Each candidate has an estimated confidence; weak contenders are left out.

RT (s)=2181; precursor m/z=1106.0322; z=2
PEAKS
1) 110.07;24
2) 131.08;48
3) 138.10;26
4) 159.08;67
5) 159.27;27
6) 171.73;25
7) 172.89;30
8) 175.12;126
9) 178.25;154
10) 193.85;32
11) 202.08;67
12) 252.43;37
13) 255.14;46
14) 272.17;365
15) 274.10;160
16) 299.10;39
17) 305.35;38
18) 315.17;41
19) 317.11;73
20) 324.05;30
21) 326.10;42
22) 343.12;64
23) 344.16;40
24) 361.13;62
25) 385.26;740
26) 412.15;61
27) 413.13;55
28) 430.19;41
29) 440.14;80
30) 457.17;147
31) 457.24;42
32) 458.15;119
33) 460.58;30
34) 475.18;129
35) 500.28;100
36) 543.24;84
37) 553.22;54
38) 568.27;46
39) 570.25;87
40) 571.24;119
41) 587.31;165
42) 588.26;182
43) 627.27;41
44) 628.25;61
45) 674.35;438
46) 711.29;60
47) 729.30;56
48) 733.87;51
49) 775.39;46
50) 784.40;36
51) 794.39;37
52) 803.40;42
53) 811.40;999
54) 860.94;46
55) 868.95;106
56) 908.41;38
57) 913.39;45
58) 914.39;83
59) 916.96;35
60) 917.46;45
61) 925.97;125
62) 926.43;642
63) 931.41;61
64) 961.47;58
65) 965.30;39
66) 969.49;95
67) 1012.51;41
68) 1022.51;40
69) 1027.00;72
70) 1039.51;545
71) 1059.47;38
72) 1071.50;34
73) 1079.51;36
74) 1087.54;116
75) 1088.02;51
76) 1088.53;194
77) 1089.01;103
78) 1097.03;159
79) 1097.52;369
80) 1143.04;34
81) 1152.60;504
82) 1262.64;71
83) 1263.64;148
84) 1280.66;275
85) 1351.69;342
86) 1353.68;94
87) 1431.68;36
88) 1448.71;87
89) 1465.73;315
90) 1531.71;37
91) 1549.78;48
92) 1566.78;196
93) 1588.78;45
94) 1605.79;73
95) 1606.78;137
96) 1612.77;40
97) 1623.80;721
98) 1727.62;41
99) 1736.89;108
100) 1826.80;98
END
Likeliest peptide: SADSNLGTNAQLLDHSSDLPR - 99%
Modified residues: none; Formula: C90H147N29O36; Precursor error: -2.9 ppm; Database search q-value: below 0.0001; Precursor neutral mass: 2210.050 Da
Explained peaks: 175.12 = y1; 272.17 = y2; 385.26 = y3; 500.28 = y4; 587.31 = y5; 674.35 = y6; 811.40 = y7; 926.43 = y8; 1039.51 = y9; 1152.60 = y10; 1280.66 = y11; 1351.69 = y12; 1465.73 = y13; 1566.78 = y14; 1623.80 = y15; 1736.89 = y16; 868.95 = y16²⁺; 925.97 = y17²⁺; 969.49 = y18²⁺; 1027.00 = y19²⁺; 159.08 = b2; 274.10 = b3; 361.13 = b4; 475.18 = b5; 588.26 = b6; 931.41 = b10; 1059.47 = b11; 1826.80 = b18; 255.14 = y2-NH3; 908.41 = y8-H2O; 1262.64 = y11-H2O; 1263.64 = y11-NH3; 1448.71 = y13-NH3; 775.39 = y14-NH3²⁺; 1605.79 = y15-H2O; 1606.78 = y15-NH3; 803.40 = y15-H2O²⁺; 916.96 = y17-H2O²⁺; 917.46 = y17-NH3²⁺; 343.12 = b4-H2O; 457.17 = b5-H2O; 458.15 = b5-NH3; 570.25 = b6-H2O; 571.24 = b6-NH3; 627.27 = b7-H2O; 628.25 = b7-NH3; 729.30 = b8-NH3; 913.39 = b10-H2O; 914.39 = b10-NH3; 131.08 = a2; 1097.03 = prec-H2O²⁺; 1097.52 = prec-NH3²⁺; 202.08 = internal-SN; 299.10 = internal-DSN-H2O; 315.17 = internal-SNL; 317.11 = internal-DSN; 344.16 = internal-GTNA; 430.19 = internal-DSNL; 110.07 = immonium H

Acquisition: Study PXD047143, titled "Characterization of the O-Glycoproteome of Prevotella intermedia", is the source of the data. The origin of the sample is Prevotella intermedia ATCC 25611 = DSM 20706. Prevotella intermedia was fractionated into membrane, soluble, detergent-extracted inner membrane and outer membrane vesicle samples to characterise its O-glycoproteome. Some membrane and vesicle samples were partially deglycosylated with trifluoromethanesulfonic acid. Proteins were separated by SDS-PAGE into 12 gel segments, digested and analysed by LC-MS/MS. Sample conditions: strain: ATCC 25611. Protease for the digest: trypsin. The instrument was Orbitrap Fusion Lumos.